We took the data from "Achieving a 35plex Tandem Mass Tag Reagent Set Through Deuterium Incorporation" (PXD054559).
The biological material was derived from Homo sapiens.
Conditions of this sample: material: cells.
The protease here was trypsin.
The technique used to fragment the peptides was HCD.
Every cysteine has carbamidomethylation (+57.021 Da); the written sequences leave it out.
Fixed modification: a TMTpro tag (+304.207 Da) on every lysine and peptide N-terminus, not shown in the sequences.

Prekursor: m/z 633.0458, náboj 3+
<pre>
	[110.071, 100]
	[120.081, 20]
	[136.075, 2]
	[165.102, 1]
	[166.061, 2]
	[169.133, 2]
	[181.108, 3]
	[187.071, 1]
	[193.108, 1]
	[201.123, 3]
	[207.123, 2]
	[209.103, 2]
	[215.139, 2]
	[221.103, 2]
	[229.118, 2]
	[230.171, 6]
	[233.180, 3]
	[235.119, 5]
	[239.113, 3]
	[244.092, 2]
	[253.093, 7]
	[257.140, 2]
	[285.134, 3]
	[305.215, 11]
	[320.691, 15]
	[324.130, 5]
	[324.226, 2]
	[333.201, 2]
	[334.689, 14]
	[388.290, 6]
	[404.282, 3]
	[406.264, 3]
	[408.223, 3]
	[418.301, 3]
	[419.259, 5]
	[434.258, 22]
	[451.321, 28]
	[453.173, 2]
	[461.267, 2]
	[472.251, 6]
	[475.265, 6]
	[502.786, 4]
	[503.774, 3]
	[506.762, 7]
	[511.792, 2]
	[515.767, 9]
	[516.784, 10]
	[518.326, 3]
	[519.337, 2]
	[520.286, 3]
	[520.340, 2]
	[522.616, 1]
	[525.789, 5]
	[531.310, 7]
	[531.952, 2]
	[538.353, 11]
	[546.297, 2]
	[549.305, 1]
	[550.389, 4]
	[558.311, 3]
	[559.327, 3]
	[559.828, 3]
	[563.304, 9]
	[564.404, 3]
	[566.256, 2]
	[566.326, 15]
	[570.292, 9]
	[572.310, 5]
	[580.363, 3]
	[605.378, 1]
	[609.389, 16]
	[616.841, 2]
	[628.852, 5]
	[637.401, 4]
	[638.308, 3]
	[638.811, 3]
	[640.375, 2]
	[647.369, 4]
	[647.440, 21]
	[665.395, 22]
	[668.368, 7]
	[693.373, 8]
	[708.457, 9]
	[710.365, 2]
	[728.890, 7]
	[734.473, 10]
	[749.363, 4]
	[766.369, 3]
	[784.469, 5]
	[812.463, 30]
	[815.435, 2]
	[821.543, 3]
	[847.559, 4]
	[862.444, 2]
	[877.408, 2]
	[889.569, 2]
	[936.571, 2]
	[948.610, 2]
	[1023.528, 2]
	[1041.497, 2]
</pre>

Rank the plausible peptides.
1. NFVFHTLSPVK, probability 99%

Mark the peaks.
[(451.321, "y1"), (550.389, "y2"), (647.440, "y3"), (324.226, "y3^2"), (734.473, "y4"), (847.559, "y5"), (948.610, "y6"), (419.259, "b1"), (566.326, "b2"), (665.395, "b3"), (812.463, "b4"), (475.265, "b5^2"), (525.789, "b6^2"), (549.305, "b2-NH3"), (516.784, "b6-H2O^2"), (616.841, "b8-H2O^2"), (637.401, "a3"), (784.469, "a4"), (201.123, "int(LS)"), (215.139, "int(TL)"), (221.103, "int(HT-H2O)"), (239.113, "int(HT)"), (257.140, "int(FH-CO)"), (285.134, "int(FH)"), (110.071, "Imm-H"), (120.081, "Imm-F"), (305.215, "intact tag")]

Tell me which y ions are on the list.
y1, y2, y3, y4, y5 and y6.